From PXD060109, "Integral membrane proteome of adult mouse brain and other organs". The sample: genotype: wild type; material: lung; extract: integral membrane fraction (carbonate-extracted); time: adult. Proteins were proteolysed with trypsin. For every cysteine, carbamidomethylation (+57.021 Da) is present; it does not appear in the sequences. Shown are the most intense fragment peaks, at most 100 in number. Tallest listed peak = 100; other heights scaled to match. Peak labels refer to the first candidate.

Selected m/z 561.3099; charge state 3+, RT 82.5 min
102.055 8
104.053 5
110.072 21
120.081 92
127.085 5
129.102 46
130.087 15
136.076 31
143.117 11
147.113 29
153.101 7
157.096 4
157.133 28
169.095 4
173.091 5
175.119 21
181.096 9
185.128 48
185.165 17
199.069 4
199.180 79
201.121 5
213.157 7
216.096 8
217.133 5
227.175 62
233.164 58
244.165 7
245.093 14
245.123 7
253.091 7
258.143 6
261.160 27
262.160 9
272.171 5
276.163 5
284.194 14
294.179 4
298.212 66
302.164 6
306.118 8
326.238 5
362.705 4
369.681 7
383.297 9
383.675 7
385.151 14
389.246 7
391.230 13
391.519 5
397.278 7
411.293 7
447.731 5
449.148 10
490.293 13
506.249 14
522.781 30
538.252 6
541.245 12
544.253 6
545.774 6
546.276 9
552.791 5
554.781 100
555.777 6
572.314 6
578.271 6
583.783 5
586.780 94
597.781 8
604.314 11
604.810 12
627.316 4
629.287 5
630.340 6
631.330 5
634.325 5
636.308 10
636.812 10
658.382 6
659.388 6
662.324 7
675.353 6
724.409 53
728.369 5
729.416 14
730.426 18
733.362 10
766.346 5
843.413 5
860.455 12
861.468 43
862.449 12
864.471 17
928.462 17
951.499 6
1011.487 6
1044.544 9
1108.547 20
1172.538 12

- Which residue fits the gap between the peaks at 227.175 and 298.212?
  Gap 71.037: alanine (A), residue mass 71.037.

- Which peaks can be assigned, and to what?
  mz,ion
175.119,y1
276.163,y2
389.246,y3
490.293,y4
724.409,y6
362.705,y6^2
928.462,y8
538.252,y9^2
1172.538,y10
586.780,y10^2
636.308,y11^2
728.369,y13^2
227.175,b2
298.212,b3
411.293,b4
506.249,y9-CH4SO^2
1108.547,y10-CH4SO
554.781,y10-CH4SO^2
578.271,y10-NH3^2
604.314,y11-CH4SO^2
627.316,y11-H2O^2
199.180,a2
383.297,a4
284.194,int. ALV
397.278,int. LALV
449.148,int. PM[+15.9949]GM[+15.9949]
104.053,Imm-M
110.072,Imm-H
604.810,y11-CH4SO^2+i
636.812,y11^2+i

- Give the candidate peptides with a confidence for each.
  LLALVPM[+15.9949]GM[+15.9949]PHTITR
Match confidence: 99%

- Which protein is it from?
  Cytochrome P450 2S1 (Cyp2s1, Q9DBX6), residues 364 to 378.

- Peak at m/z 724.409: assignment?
  The ion at m/z 724.409 is y6, corresponding to the last 6 residues (PHTITR), charge 1+.